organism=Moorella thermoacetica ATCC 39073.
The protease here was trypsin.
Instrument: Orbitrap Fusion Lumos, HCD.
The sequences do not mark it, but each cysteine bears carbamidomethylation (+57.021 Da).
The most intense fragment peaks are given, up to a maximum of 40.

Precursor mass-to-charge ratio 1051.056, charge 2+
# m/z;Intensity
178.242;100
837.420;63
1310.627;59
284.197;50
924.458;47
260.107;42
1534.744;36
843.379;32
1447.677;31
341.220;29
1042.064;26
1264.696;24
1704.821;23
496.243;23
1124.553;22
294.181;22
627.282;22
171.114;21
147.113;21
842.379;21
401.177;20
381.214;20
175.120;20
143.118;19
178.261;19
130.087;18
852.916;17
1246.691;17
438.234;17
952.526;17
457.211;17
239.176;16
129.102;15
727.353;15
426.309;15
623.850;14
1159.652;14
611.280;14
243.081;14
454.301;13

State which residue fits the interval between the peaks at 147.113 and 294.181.
The step is 147.068; phenylalanine (F) has residue mass 147.068 and matches it.

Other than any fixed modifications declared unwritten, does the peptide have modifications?
None.

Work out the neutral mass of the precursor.
2100.097 Da, i.e. (m/z − 1.00728) × 2.

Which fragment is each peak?
| m/z | ion |
|---|---|
| 147.113 | y1 |
| 294.181 | y2 |
| 381.214 | y3 |
| 496.243 | y4 |
| 627.282 | y5 |
| 837.420 | y7 |
| 924.458 | y8 |
| 1124.553 | y10 |
| 1310.627 | y12 |
| 1447.677 | y13 |
| 1534.744 | y14 |
| 1704.821 | y16 |
| 852.916 | y16++ |
| 171.114 | b2 |
| 284.197 | b3 |
| 454.301 | b5 |
| 1264.696 | b13 |
| 129.102 | y1-H2O |
| 130.087 | y1-NH3 |
| 1159.652 | b12-H2O |
| 1246.691 | b13-H2O |
| 623.850 | b13-H2O++ |
| 143.118 | a2 |
| 426.309 | a5 |
| 1042.064 | precursor-H2O++ |
| 457.211 | int. PLMD |

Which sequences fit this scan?
* GILIGISHGETVSPLMDSFK, high, 99%

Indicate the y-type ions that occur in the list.
y1, y2, y3, y4, y5, y7, y8, y10, y12, y13, y14 and y16.

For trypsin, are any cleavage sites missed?
No, none.